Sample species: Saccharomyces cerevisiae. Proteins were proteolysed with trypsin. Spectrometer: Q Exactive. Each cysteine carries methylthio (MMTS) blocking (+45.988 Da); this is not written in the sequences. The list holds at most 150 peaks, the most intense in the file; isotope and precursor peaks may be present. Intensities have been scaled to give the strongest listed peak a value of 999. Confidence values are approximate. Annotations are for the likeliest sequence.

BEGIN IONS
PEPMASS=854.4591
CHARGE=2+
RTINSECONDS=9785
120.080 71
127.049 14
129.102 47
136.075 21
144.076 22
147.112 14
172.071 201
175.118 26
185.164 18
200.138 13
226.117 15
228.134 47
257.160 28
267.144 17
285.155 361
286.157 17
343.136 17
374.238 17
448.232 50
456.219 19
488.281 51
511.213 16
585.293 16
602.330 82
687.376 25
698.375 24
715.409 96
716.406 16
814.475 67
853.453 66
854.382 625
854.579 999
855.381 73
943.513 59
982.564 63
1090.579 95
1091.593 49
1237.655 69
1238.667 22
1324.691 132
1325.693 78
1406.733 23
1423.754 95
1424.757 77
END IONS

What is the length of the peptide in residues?
15 amino acid residues.

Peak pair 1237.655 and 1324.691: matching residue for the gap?
Between the peaks lies a gap of 87.036, matching serine (S), for which the residue mass is 87.032.

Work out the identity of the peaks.
120.080 -> imm(F), 129.102 -> y1-H2O, 144.076 -> a2, 147.112 -> y1, 172.071 -> b2, 200.138 -> int. LN-CO, 228.134 -> int. LN, 257.160 -> a3, 267.144 -> b3-H2O, 285.155 -> b3, 286.157 -> b3+i, 343.136 -> int. NNN, 374.238 -> y3, 456.219 -> int. LNNN, 488.281 -> y4, 585.293 -> y5-NH3, 602.330 -> y5, 698.375 -> y6-NH3, 715.409 -> y6, 716.406 -> y6+i, 814.475 -> y7, 943.513 -> y8, 1090.579 -> y9, 1237.655 -> y10, 1238.667 -> y10+i, 1324.691 -> y11, 1325.693 -> y11+i, 1406.733 -> y12-NH3, 1423.754 -> y12, 1424.757 -> y12+i

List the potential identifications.
NGIVSFFEVLNNNIK
Estimated confidence: very strong, 99%

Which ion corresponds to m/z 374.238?
The signal at m/z 374.238 corresponds to y3, namely the last 3 residues (NIK), charge 1+.

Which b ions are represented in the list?
b2 and b3.

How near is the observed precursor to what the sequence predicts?
The expected m/z is 854.4569, making the error +2.6 ppm.